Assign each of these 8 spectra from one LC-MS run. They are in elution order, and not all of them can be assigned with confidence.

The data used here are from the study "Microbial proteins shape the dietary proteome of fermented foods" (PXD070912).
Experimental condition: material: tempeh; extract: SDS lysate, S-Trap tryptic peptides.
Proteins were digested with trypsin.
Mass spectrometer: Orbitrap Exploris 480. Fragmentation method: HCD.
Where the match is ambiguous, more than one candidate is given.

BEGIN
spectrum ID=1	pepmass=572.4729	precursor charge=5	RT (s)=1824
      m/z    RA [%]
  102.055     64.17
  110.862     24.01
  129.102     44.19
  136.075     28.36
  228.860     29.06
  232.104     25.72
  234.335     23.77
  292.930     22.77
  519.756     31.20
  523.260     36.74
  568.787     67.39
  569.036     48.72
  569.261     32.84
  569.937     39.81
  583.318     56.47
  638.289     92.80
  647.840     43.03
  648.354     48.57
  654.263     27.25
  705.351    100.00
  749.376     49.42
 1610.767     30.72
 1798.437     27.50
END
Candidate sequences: {"KDKPVSSSSEDDSSDEDEVNAKKPHK": 0.60}
Annotation:
- 102.055: imm(E)
- 129.102: y1-H2O
- 523.260: b10^2+
- 583.318: y10^2+
- 638.289: b12^2+
- 647.840: y11^2+
- 705.351: y12^2+

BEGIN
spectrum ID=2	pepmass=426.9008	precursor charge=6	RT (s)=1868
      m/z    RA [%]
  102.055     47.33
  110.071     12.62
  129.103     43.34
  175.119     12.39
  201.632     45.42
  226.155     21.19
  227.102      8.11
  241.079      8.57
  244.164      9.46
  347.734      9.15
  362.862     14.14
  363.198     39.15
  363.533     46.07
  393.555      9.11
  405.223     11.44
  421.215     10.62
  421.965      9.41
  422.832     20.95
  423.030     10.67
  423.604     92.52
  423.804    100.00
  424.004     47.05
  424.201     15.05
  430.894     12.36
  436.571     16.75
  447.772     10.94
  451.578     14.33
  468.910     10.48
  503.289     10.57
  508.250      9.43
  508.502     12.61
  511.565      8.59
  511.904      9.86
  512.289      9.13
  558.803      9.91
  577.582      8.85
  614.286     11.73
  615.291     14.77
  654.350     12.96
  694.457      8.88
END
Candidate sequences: {"KAAKPEPKQEAEPEEEAPKPKPK": 0.90}
Annotation:
- 102.055: imm(E)
- 129.103: y1-H2O
- 226.155: y2-H2O
- 244.164: y2
- 347.734: y6^2+
- 393.555: b11^3+
- 436.571: b12^3+
- 447.772: y8^2+
- 503.289: y9-H2O^2+
- 512.289: y9^2+
- 654.350: b12^2+
- 694.457: y6

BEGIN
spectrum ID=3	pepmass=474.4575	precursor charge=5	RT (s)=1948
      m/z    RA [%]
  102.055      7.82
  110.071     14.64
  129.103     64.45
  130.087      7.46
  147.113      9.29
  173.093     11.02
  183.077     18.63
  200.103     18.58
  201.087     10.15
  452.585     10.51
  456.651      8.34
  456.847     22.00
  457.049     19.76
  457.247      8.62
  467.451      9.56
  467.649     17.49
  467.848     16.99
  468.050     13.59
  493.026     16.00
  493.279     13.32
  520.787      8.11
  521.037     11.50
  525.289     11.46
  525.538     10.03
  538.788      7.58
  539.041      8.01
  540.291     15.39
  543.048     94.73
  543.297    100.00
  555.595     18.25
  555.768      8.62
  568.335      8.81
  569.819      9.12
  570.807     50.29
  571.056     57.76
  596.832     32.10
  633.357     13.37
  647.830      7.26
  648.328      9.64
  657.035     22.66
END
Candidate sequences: {"AQAEASKRPPGHGATEVLHQRK": 0.90}
Annotation:
- 102.055: imm(E)
- 110.071: imm(H)
- 129.103: y1-H2O
- 130.087: y1-NH3
- 147.113: y1
- 183.077: b2-NH3
- 200.103: b2
- 568.335: y4
- 569.819: y10^2+
- 633.357: y17^3+
- 657.035: y18^3+

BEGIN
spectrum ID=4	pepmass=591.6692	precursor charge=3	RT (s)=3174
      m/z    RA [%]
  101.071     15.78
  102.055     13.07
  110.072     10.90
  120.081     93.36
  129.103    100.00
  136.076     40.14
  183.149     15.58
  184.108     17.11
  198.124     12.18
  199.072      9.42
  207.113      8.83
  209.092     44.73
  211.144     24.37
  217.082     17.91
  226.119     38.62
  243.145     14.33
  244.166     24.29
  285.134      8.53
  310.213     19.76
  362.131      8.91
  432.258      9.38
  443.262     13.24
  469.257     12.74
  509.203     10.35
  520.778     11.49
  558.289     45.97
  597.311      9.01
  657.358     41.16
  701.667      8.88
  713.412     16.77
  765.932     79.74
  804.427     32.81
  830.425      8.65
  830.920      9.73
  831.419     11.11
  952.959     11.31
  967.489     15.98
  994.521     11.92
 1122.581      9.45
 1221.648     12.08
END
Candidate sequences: {"KVQPVVDFTVKLDER": 0.60}
Annotation:
- 101.071: imm(Q)
- 102.055: imm(E)
- 120.081: imm(F)
- 211.144: b2-NH3
- 1122.581: y9
- 1221.648: y10
Another precursor seems to contribute: ESYFVDAQPK [z=2] - b2 217.082, y2 244.166, y4 443.262, y5 558.289, y6 657.358, y7 804.427, y8 967.489

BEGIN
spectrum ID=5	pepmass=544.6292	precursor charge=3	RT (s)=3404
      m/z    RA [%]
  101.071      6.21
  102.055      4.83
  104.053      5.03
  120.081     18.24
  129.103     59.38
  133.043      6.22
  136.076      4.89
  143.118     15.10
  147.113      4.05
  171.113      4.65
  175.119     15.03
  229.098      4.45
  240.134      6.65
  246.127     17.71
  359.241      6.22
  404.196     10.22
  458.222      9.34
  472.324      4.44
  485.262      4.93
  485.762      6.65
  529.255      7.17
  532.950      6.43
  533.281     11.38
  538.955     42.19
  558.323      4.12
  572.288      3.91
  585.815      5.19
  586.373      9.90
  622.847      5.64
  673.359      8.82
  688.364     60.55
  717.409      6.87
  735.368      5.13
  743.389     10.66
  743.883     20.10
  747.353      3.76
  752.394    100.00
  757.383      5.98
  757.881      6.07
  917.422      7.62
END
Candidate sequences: {"KQMERELMNLAIR": 0.99}
Annotation:
- 101.071: imm(Q)
- 102.055: imm(E)
- 104.053: imm(M)
- 120.081: b2-H2O^2+
- 175.119: y1
- 240.134: b2-NH3
- 359.241: y3
- 472.324: y4
- 538.955: p-NH3^3+
- 558.323: y9^2+
- 586.373: y5
- 622.847: y10^2+
- 688.364: y11^2+
- 717.409: y6
- 743.389: y12-H2O^2+
- 743.883: y12-NH3^2+
- 752.394: y12^2+

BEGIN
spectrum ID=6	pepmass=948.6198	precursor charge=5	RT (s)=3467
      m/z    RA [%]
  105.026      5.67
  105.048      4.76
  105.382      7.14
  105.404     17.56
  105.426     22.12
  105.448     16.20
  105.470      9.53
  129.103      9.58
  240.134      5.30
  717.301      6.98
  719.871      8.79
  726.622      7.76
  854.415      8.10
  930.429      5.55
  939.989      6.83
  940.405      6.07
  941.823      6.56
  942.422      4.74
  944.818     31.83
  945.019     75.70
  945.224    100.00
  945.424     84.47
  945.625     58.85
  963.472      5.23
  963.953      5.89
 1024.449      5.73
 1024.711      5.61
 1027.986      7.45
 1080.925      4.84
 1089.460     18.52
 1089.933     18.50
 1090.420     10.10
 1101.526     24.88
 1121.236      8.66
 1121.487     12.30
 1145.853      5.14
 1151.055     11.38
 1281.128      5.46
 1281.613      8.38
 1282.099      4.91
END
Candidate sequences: {"EKEEEHQEQHEEEEDENPYVFEEDKDFSTRVETEGGSIR": 0.60}
Annotation:
- 240.134: b2-H2O
- 717.301: b11^2+
- 719.871: y13^2+
- 854.415: y22^3+
- 945.019: p-H2O^5+
- 945.224: p-NH3^5+
- 945.424: p-NH3^5+ 13C
- 945.625: p-NH3^5+ 13C2
- 963.472: y17^2+
- 1027.986: y18^2+
- 1080.925: b17-H2O^2+
- 1089.933: b17^2+
- 1101.526: y19^2+
- 1145.853: y29^3+
- 1151.055: y20^2+
- 1281.128: y22^2+

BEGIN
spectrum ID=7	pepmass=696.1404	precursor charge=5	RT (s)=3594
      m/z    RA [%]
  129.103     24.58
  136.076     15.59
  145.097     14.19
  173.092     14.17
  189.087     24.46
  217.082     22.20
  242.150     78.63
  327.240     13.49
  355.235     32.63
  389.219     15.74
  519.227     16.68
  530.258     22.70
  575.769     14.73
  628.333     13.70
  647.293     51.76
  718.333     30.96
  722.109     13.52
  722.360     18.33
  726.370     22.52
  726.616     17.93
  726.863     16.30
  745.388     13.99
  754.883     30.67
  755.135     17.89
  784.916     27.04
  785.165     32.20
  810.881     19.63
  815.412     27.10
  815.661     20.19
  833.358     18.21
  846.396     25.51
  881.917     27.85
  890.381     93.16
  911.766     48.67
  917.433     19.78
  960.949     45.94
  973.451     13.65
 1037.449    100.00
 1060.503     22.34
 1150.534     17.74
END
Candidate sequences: {"ATGSNVITPGGLAAM(ox)AQSAAAYNADC(cam)KHDQDKVK": 0.90}
Annotation:
- 129.103: y1-H2O
- 136.076: imm(Y)
- 145.097: a2
- 173.092: b2
- 242.150: GLA internal
- 530.258: b6
- 810.881: y13^2+
- 846.396: y14^2+
- 881.917: y15^2+
- 911.766: y26^3+
- 917.433: y16^2+
- 960.949: y17^2+
- 1060.503: y19^2+

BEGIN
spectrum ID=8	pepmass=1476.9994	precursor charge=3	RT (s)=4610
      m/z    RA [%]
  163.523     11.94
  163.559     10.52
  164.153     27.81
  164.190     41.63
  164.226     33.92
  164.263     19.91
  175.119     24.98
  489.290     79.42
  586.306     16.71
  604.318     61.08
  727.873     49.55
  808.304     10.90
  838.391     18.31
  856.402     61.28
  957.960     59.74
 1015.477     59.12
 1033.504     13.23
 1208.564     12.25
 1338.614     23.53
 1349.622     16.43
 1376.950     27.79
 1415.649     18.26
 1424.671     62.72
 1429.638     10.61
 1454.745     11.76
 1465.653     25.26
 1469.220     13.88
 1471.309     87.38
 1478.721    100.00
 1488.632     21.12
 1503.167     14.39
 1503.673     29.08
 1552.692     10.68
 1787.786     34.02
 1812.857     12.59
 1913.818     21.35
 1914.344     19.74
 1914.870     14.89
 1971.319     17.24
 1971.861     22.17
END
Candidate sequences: {"VSDDEFNNYKLVFC(cam)PQQAEDDKC(cam)GDIGISIDHDDGTRR": 0.90}
Annotation:
- 175.119: y1
- 489.290: y4
- 586.306: y5-H2O
- 604.318: y5
- 727.873: y13^2+
- 838.391: y7-H2O
- 856.402: y7
- 957.960: y17^2+
- 1015.477: y18^2+
- 1349.622: y24^2+
- 1424.671: b12
- 1429.638: y25^2+
- 1454.745: y13
- 1471.309: p-NH3^3+
- 1503.167: y26^2+
- 1503.673: y26^2+ 13C
- 1552.692: y27^2+